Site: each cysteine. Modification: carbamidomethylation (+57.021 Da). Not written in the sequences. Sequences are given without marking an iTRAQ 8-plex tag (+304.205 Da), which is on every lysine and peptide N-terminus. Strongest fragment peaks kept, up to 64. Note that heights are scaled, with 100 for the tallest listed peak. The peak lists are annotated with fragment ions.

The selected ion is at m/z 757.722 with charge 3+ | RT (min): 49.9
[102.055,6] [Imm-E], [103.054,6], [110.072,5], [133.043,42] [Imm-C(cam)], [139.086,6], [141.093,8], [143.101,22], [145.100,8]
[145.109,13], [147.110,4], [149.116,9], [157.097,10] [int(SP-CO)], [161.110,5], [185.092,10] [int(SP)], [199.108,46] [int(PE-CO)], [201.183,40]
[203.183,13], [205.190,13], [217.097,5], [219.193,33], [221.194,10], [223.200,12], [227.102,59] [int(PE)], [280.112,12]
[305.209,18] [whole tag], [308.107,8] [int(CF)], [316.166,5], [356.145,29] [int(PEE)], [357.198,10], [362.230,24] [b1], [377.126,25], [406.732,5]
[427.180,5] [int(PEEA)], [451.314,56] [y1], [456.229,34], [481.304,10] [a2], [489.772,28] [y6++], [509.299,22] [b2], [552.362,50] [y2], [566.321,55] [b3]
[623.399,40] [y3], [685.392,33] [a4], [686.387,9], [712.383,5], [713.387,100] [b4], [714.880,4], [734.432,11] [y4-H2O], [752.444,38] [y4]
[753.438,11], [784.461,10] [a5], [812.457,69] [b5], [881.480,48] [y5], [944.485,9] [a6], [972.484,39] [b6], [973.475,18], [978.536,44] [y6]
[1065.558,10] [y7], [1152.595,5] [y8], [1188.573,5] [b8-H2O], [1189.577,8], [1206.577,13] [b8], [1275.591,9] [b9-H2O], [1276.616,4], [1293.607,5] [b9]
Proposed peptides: {"GFGFVCFSSPEEATK": "firm"}
PTMs: only the fixed ones; Calculated mass: 2270.1503 Da; Share of listed intensity explained: 73%; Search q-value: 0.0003; Neutral mass: 2270.144 Da; Residues whose order the peaks leave open: none

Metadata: The peptides result from digestion with trypsin. The mass spectrometer used for acquisition was Q Exactive.